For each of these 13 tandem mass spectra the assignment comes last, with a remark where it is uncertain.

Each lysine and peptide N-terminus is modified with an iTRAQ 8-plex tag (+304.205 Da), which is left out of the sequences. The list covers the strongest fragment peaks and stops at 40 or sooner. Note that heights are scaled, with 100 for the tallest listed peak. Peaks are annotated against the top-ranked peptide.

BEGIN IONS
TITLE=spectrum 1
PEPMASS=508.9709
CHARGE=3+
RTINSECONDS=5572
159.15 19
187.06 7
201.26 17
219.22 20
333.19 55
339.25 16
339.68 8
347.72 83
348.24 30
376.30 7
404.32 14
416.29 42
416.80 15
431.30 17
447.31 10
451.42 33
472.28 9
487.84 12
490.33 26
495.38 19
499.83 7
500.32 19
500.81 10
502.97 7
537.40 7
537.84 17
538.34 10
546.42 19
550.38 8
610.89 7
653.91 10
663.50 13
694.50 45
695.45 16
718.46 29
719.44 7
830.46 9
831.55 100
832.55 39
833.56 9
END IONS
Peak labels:
m/z 451.42: y1 +K
m/z 694.50: y3 +WG
m/z 347.72: y3^2
m/z 404.32: y4^2 +L
m/z 376.30: b1 +A
m/z 447.31: b2 +A
m/z 546.42: b3 +V
m/z 718.46: b5 +N(deam)G
m/z 831.55: b6 +L
m/z 416.29: b6^2
m/z 537.84: b8^2 +WG
m/z 500.32: b7-18^2
m/z 490.33: y6^2 or y2-18
m/z 502.97: precursor-18^3
m/z 159.15: immonium W
m/z 695.45: y3 M+1
m/z 719.44: b5 M+1
m/z 832.55: b6 M+1
Top candidate: AAVN(deam)GLWGK (very likely, 95%)
Elemental formula: C56[13C]14H113N17[15N]2O18; Calculated mass: 1523.8921 Da; Precursor mass error: -0.8 ppm; Share of listed intensity explained: 63%; Bond coverage: 6 of 8

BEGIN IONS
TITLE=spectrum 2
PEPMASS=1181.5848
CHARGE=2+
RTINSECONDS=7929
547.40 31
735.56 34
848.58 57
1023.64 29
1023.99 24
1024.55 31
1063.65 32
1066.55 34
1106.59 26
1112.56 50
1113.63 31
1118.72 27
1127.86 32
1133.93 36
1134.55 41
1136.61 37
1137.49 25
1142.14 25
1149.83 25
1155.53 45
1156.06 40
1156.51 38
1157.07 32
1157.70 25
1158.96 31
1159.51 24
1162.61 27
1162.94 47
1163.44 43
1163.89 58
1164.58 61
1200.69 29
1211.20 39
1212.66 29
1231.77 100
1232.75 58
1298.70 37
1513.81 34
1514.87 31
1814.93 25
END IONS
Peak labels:
m/z 1112.56: y10
m/z 1298.70: y12 +SV
m/z 1513.81: y14 +SQ
m/z 1814.93: y17 +GML
m/z 547.40: b2 +LE
m/z 735.56: b4 +GM
m/z 848.58: b5 +L
m/z 1063.65: b7 +SQ
m/z 1231.77: b9-18
m/z 1113.63: y10 M+1
m/z 1232.75: b9-18 M+1
m/z 1514.87: y14 M+1
Top candidate: LEGMLSQSVSSQYNMAGVR selected as M+1 (very likely, 90%)
Elemental formula: C92[13C]7H165N28[15N]O33S2; Calculated mass: 2360.1771 Da; Share of listed intensity explained: 35%; Bond coverage: 5 of 18

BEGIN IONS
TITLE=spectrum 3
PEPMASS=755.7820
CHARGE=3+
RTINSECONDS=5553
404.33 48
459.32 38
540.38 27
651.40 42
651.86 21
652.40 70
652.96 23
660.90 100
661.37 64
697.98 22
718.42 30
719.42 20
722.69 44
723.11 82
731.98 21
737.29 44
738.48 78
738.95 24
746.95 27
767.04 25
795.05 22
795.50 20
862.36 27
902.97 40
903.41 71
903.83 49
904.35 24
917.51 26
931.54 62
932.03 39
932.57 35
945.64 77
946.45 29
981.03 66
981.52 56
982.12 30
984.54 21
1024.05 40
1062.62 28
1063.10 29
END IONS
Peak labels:
m/z 660.90: y8^2
m/z 718.42: y9^2 +N(deam)
m/z 931.54: y13^2
m/z 404.33: b1 +V
m/z 945.64: b6
m/z 917.51: a6
m/z 651.86: b9^2 or y8-18^2
m/z 946.45: b6 M+1
Top candidate: VLTVIN(deam)QTQKENLR (long shot, 25%)

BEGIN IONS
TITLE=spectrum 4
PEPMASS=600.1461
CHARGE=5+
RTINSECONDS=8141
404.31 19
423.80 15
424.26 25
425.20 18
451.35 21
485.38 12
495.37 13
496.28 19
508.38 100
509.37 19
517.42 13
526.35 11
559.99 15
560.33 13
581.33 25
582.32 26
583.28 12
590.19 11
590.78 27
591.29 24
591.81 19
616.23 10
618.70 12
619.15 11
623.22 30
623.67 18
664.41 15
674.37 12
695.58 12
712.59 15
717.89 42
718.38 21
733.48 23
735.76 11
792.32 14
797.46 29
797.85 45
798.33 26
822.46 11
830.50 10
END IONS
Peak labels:
m/z 451.35: y1 +K
m/z 508.38: y2 +G
m/z 664.41: y4 +GV
m/z 717.89: y15^3
m/z 404.31: b1 +V
m/z 517.42: b2 +I
m/z 733.48: b4 +SE
m/z 509.37: y2 M+1
Top candidate: VISELN(deam)GKNIEDVIAQGVGK (toss-up, 50%) / VISELNGKN(deam)IEDVIAQGVGK (long shot, 10%) / VISELNGKNIEDVIAQGVGK selected as M+1 (long shot, 10%)

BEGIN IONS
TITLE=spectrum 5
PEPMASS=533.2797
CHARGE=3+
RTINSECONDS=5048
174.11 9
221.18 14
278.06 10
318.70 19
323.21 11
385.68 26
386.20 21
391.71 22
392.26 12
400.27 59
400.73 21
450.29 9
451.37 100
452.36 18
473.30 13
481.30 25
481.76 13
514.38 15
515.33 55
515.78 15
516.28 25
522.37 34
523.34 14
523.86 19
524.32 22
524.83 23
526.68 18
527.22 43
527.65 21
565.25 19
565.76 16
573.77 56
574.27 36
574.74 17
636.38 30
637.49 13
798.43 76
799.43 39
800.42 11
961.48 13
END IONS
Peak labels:
m/z 451.37: y1 +K
m/z 636.38: y3 +AN
m/z 318.70: y3^2
m/z 400.27: y4^2 +Y
m/z 798.43: b4
m/z 961.48: b5 +Y
m/z 481.30: b5^2
m/z 573.77: b7^2 or y7^2
m/z 527.22: precursor-18^3
m/z 637.49: y3 M+1
Top candidate: M(ox)NMTYANK selected as M+1 (long shot, 30%) / MNM(ox)TAYNK selected as M+1 (long shot, 20%) / M(ox)NMTAYNK selected as M+1 (long shot, 15%) / M(ox)N(deam)MTAYNK (long shot, 5%)

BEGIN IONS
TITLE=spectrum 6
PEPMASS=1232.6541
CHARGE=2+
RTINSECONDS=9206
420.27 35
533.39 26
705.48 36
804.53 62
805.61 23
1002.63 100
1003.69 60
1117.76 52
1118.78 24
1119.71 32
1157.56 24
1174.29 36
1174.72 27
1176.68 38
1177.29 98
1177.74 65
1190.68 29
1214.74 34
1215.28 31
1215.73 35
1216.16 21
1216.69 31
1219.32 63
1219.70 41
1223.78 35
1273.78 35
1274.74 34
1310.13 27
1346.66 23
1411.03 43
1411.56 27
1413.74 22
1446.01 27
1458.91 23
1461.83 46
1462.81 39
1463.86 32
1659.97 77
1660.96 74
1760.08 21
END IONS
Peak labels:
m/z 1002.63: y9
m/z 1117.76: y10 +D
m/z 1273.78: y12 +GV
m/z 1458.91: y14 +NA
m/z 1659.97: y16 +SN
m/z 420.27: b1 +D
m/z 533.39: b2 +L
m/z 705.48: b4 +TA
m/z 804.53: b5 +V
m/z 1119.71: b8 +SNN
m/z 1190.68: b9 +A
m/z 1346.66: b11 +GV
m/z 1461.83: b12 +D
m/z 805.61: b5 M+1
m/z 1003.69: y9 M+1
m/z 1118.78: y10 M+1
m/z 1274.74: y12 M+1
m/z 1462.81: b12 M+1
m/z 1660.96: y16 M+1
Top candidate: DLTAVSNNAGVDNFGLGLLLR selected as M+1 (very likely, 85%)
Elemental formula: C101[13C]7H179N30[15N]O34; Calculated mass: 2462.3436 Da; Share of listed intensity explained: 52%; Bond coverage: 9 of 20

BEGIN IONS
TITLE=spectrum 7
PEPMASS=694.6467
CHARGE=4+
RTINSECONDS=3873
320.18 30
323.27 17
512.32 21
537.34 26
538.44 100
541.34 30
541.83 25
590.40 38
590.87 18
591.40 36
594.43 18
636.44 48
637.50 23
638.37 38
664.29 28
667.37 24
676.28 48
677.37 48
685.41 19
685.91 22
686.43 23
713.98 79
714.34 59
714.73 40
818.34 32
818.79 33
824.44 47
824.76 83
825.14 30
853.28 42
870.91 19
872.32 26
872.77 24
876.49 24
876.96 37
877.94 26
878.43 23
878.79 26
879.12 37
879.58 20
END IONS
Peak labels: -
Top candidate: none found

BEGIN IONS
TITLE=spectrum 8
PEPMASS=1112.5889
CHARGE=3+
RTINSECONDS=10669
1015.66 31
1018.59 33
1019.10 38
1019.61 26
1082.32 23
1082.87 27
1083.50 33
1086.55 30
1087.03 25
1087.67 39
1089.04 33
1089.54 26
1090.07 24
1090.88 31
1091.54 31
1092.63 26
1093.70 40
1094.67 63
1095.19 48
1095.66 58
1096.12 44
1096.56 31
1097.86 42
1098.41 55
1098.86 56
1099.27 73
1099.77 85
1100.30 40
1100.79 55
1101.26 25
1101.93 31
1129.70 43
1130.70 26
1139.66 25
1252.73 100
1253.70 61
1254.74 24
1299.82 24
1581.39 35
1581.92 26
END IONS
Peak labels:
m/z 1015.66: y9
m/z 1129.70: y10 +N
m/z 1299.82: y12 +GL
m/z 1098.86: y21^2
m/z 1139.66: b8
m/z 1252.73: b9 +I
m/z 1018.59: b17^2
m/z 1130.70: y10 M+1
m/z 1253.70: b9 M+1
Top candidate: AFADAMEVIPSTLAENAGLNPISTVTELR selected as M+1 (long shot, 35%) / AFADAMEVIPSTLAEN(deam)AGLNPISTVTELR (long shot, 15%)

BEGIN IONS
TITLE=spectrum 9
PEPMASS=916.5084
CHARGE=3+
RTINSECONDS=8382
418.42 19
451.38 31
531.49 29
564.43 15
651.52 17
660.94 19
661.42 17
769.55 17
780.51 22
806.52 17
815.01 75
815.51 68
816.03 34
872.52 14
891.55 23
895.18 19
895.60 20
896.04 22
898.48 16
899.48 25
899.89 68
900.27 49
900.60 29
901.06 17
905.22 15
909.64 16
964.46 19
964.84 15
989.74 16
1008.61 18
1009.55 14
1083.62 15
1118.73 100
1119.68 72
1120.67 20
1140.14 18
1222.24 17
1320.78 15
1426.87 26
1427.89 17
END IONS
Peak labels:
m/z 451.38: y1 +K
m/z 564.43: y2 +L
m/z 651.52: y3 +S
m/z 780.51: y4 +E
m/z 909.64: y5 +E
m/z 1008.61: y6 +V
m/z 1320.78: y9 +PTN
m/z 660.94: y9^2
m/z 815.01: y12^2 +PPN
m/z 418.42: b1 +I
m/z 531.49: b2 +L
m/z 989.74: b6
m/z 1118.73: b7 +E
m/z 1426.87: b10 +PPN
m/z 891.55: y5-18
m/z 1009.55: y6 M+1
m/z 1119.68: b7 M+1
m/z 1427.89: b10 M+1
Top candidate: ILPVFDEPPNPTNVEESLK selected as M+1 (likely, 75%) / ILPVFDEPPN(deam)PTNVEESLK (long shot, 10%)

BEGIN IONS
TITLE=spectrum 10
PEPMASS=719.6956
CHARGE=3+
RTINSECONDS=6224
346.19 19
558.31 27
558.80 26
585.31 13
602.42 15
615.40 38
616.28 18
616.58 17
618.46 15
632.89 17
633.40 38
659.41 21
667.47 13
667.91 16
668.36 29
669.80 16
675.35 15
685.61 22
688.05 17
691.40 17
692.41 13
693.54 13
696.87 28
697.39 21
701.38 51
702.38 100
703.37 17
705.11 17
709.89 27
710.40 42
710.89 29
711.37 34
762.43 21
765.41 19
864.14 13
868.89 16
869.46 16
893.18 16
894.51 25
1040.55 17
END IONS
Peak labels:
m/z 633.40: y5
m/z 1040.55: y8 +FEM
m/z 868.89: y14^2
m/z 691.40: b3 +DRD
m/z 346.19: b3^2
m/z 558.80: b7^2
m/z 696.87: b9^2 +FE
m/z 762.43: b10^2 +M
m/z 615.40: y5-18
m/z 558.31: b2-18
m/z 688.05: b9-18^2
m/z 616.28: y5-18 M+1
Top candidate: DRDPEAQFEMPYVVR selected as M+1 (very likely, 85%)
Elemental formula: C88[13C]7H146N25[15N]O29S; Calculated mass: 2155.0675 Da; Share of listed intensity explained: 30%; Bond coverage: 5 of 14

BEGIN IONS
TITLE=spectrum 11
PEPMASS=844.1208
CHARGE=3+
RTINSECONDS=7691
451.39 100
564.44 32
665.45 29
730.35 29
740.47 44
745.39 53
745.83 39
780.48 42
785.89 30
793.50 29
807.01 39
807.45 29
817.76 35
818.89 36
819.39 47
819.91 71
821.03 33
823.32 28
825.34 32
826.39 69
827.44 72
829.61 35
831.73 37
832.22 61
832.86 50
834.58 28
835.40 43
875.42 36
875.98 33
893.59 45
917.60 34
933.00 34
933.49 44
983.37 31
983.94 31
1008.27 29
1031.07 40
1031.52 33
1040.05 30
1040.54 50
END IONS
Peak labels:
m/z 451.39: y1 +K
m/z 564.44: y2 +I
m/z 665.45: y3 +T
m/z 780.48: y4 +D
m/z 893.59: y5 +L
m/z 745.39: b10^2
m/z 819.39: b11^2 +F
m/z 875.42: b12^2 +L
m/z 933.00: b13^2 +D
m/z 983.37: b14^2 +T
m/z 1040.05: b15^2 +I
Top candidate: LNEHFLNTTDFLDTIK selected as M+1 (toss-up, 45%) / LNEHFLN(deam)TTDFLDTIK (long shot, 25%) / LN(deam)EHFLNTTDFLDTIK (long shot, 15%)

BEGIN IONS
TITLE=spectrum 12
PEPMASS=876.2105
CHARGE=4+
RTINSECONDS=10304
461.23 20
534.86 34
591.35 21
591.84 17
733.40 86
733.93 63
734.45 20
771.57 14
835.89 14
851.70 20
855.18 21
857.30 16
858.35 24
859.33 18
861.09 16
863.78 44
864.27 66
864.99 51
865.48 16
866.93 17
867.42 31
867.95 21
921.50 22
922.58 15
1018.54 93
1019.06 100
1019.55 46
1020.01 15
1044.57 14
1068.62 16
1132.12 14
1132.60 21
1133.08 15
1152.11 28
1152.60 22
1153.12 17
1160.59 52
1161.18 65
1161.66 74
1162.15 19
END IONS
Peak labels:
m/z 1018.54: y14^2
m/z 1132.60: y16^2 +N(deam)L
m/z 1161.18: y17^2 +G
m/z 1068.62: b7
m/z 864.27: b13^2
m/z 1152.11: y17-18^2
m/z 461.23: a2 or b6^2
m/z 855.18: b13-18^2 or y19-18^3
m/z 921.50: b6 or b14^2
Top candidate: SPPYTAFLGN(deam)LPYDVTEDSIKDFFR (long shot, 25%) / SPPYTAFLGNLPYDVTEDSIKDFFR selected as M+1 (long shot, 15%)

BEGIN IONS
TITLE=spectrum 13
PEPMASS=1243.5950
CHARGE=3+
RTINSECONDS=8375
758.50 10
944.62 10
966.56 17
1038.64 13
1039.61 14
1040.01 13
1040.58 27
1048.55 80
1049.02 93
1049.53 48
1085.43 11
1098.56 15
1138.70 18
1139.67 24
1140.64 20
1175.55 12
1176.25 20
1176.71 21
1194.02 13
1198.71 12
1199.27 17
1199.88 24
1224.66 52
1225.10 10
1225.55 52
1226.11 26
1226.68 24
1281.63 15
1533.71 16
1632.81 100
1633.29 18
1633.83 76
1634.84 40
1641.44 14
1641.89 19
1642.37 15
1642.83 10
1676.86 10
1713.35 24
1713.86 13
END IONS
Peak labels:
m/z 966.56: y6
m/z 1281.63: y9 +DEA
m/z 1049.02: y16^2
m/z 1098.56: y17^2 +V
m/z 758.50: b5
m/z 944.62: b7 +GE
m/z 1533.71: b12
m/z 1632.81: b13 +V
m/z 1224.66: b20^2
m/z 1641.89: b25^2
m/z 1040.01: y16-18^2
Top candidate: APLATGEDDDDEVPDLVEN(deam)FDEASKNEAN (long shot, 30%) / APLATGEDDDDEVPDLVENFDEASKNEAN selected as M+1 (long shot, 25%) / APLATGEDDDDEVPDLVENFDEASKN(deam)EAN (long shot, 15%) / APLATGEDDDDEVPDLVENFDEASKNEAN(deam) (long shot, 15%)
A deamidated peptide is hard to tell from a heavier isotope of the unmodified one.

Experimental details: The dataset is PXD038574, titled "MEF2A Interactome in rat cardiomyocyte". Origin (species): Rattus norvegicus. Sample conditions: strain: Sprague Dawley; material: primary neonatal cardiomyocytes; treatment: anti-Flag immunoprecipitation; medium: DMEM/F12 with 10% fetal bovine serum; mixed conditions: 3 Flag-MEF2A transfected and 3 non-transfected control IPs. Protease for the digest: trypsin. How were the spectra acquired? On Orbitrap Fusion, using CID. Fragment tolerance: 0.5 m/z.